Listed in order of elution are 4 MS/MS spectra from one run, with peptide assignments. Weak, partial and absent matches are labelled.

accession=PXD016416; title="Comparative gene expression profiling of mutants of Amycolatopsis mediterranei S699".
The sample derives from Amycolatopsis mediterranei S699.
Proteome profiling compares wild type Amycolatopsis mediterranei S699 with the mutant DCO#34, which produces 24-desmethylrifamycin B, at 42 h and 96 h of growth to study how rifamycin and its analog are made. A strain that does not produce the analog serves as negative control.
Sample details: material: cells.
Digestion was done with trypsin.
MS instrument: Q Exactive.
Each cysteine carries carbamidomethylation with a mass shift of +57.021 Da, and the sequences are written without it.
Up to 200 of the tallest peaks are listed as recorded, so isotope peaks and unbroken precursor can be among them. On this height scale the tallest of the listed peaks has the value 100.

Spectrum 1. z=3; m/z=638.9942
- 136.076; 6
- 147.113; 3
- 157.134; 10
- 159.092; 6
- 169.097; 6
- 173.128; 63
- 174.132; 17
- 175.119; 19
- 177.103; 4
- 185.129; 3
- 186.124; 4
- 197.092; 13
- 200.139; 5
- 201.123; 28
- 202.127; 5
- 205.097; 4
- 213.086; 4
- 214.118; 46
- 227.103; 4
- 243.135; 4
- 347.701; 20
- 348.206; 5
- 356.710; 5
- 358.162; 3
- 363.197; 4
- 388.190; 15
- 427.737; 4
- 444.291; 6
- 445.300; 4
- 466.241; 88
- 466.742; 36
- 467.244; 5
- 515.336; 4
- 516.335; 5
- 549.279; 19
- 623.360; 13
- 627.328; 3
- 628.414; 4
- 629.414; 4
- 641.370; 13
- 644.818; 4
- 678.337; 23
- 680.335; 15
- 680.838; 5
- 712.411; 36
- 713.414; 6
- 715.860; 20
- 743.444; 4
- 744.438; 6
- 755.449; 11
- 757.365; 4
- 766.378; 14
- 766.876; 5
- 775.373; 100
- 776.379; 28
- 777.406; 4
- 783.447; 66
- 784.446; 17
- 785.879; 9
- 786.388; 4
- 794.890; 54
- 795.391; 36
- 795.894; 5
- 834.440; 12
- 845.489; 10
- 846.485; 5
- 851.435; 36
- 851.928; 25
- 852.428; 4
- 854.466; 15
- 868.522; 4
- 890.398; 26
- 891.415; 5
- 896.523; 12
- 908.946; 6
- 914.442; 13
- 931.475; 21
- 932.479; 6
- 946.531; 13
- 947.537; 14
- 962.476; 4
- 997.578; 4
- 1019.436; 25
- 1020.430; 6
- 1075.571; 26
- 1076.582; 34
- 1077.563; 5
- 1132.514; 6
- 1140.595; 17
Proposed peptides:
1. RVNLGTAALEDPEWTSR (0.99)
Fragment assignments: y1 (175.12), y3 (363.20), y4 (549.28), y6 (775.37), y6^2+ (388.19), y7 (890.40), y8 (1019.44), y9 (1132.51), b6 (641.37), b7 (712.41), b7^2+ (356.71), b8 (783.45), b9 (896.52), b11 (1140.60), y6-H2O (757.37), b3-NH3^2+ (177.10), b6-H2O (623.36), b7-H2O^2+ (347.70), a8 (755.45), int LED (358.16), imm W (159.09), b7-H2O^2+ iso1 (348.21), b7 iso1 (713.41), y6 iso1 (776.38), b8 iso1 (784.45), y8 iso1 (1020.43)

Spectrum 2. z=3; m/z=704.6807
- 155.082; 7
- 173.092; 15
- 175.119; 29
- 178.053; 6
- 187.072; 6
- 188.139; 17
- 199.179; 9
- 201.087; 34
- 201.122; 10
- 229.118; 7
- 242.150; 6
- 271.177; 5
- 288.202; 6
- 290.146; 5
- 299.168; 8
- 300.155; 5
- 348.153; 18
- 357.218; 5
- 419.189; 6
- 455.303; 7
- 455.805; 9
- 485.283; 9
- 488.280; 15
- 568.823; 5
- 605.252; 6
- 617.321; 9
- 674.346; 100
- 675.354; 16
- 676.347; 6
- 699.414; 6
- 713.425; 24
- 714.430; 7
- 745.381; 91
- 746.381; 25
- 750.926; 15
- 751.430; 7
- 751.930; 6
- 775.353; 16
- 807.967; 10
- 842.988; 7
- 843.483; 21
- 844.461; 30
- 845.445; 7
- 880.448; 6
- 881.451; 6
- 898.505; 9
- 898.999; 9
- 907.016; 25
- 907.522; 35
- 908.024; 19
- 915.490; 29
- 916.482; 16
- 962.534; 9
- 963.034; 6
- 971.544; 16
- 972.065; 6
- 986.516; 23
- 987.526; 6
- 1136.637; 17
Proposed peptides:
1. AEFAADVASTYAAVAGEEALR (0.99)
Fragment assignments: y1 (175.12), y2 (288.20), y4 (488.28), y5 (617.32), y6 (674.35), y7 (745.38), y8 (844.46), y9 (915.49), y10 (986.52), b2 (201.09), b3 (348.15), b4 (419.19), b6 (605.25), b8 (775.35), y2-NH3 (271.18), y5-H2O^2+ (300.16), a2 (173.09), int AD (187.07), int AAV (242.15), int FAA (290.15), int AVAG (299.17), y6 iso1 (675.35), y7 iso1 (746.38), y10 iso1 (987.53)

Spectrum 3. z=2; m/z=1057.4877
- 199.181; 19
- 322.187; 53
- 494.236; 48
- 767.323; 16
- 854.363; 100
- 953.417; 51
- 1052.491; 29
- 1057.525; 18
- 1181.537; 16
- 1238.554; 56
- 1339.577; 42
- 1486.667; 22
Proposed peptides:
1. LLDGGGDFTGEVVSSADGDFR (0.90)
Fragment assignments: y2 (322.19), y4 (494.24), y7 (767.32), y8 (854.36), y9 (953.42), y10 (1052.49), y11 (1181.54), y12 (1238.55), y13 (1339.58), y14 (1486.67), a2 (199.18)

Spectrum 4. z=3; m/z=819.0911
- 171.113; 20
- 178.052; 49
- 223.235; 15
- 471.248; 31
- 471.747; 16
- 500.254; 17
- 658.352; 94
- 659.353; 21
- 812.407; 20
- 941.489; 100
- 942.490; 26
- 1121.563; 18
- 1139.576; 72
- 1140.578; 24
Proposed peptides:
1. LGGALDGVEIVEYPTPWPVEGTR (0.60)
Fragment assignments: y6 (658.35), y8 (941.49), y8^2+ (471.25), y10 (1139.58), b2 (171.11), b9 (812.41), y10-H2O (1121.56), y8^2+ iso1 (471.75), y6 iso1 (659.35), y8 iso1 (942.49), y10 iso1 (1140.58)